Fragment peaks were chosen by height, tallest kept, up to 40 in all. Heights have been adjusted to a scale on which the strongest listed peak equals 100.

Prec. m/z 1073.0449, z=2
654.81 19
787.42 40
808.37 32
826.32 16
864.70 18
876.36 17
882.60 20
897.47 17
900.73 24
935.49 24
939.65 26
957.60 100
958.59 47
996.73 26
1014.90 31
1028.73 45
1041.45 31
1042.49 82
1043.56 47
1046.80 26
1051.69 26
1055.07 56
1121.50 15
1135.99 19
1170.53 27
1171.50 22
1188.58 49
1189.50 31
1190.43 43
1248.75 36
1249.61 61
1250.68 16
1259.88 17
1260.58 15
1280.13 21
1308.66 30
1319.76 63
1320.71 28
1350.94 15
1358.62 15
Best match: SINPDEAVAYGAAVQGAILTGQ
ID confidence: likely
Labelled peaks:
654.81 19 none
787.42 40 y8
808.37 32 b8-H2O
826.32 16 b8
864.70 18 none
876.36 17 none
882.60 20 none
897.47 17 b9
900.73 24 none
935.49 24 none
939.65 26 y10-H2O
957.60 100 y10
958.59 47 y10+i
996.73 26 none
1014.90 31 none
1028.73 45 y11
1041.45 31 none
1042.49 82 b10-H2O
1043.56 47 b10-H2O+i
1046.80 26 none
1051.69 26 none
1055.07 56 none
1121.50 15 none
1135.99 19 none
1170.53 27 b12-H2O
1171.50 22 b12-H2O+i
1188.58 49 b12
1189.50 31 b12+i
1190.43 43 none
1248.75 36 y13
1249.61 61 none
1250.68 16 none
1259.88 17 none
1260.58 15 none
1280.13 21 none
1308.66 30 none
1319.76 63 y14
1320.71 28 y14+i
1350.94 15 none
1358.62 15 b14

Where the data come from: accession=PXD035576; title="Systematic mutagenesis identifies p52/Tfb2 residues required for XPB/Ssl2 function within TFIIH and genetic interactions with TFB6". Source species: Saccharomyces cerevisiae. Conditions of this sample: material: Rad3-protein A immunoprecipitate (TFIIH) from whole-cell extract; medium: CSM minus leucine; extract: IgG pull-down, TEV elution, trypsin digest. Protease for the digest: trypsin. Source instrument: Orbitrap Eclipse. Fragment masses are of low resolution, good to about 0.5 m/z.